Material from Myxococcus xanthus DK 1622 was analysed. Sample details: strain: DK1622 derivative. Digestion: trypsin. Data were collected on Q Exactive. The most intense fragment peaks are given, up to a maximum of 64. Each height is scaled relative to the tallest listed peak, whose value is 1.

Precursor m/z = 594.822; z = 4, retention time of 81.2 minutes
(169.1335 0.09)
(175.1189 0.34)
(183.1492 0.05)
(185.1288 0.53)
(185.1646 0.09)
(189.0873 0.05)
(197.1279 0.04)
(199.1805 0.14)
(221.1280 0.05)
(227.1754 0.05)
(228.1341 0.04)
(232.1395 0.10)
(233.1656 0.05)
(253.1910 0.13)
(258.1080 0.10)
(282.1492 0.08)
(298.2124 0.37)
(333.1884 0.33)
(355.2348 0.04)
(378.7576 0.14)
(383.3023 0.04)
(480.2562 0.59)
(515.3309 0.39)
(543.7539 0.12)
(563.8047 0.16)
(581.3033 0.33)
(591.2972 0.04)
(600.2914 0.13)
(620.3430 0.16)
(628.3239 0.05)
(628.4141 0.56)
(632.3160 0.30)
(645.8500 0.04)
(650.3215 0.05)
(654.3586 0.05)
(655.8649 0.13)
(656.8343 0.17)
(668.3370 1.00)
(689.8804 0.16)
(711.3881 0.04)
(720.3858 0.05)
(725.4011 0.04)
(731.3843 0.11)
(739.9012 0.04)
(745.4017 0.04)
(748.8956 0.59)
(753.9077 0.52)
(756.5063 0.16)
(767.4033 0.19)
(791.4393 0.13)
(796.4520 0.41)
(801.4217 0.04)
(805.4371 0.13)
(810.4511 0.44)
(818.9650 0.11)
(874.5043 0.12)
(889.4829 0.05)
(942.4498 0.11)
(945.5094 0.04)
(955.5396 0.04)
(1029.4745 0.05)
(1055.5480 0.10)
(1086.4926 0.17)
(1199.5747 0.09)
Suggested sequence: LALLGSPEHHALAEGLVSTFTGR, secure, 99%
Measured neutral mass: 2375.259 Da
Stretches of unproven order: L1-A2, L4-A11
Assigned peaks: 175.1189 -> y1, 185.1288 -> b2, 189.0873 -> int. ST, 199.1805 -> int. LL-CO, 227.1754 -> int. LL, 232.1395 -> y2, 258.1080 -> int. AEG, 282.1492 -> y5-H2O++, 298.2124 -> b3, 333.1884 -> y3, 355.2348 -> int. ALLG, 480.2562 -> y4, 563.8047 -> b11++, 581.3033 -> y5, 620.3430 -> b12++, 650.3215 -> y6-H2O, 655.8649 -> b13++, 668.3370 -> y6, 720.3858 -> b14++, 731.3843 -> y21+++, 748.8956 -> b15++, 767.4033 -> y7, 805.4371 -> b16++, 889.4829 -> b18-H2O++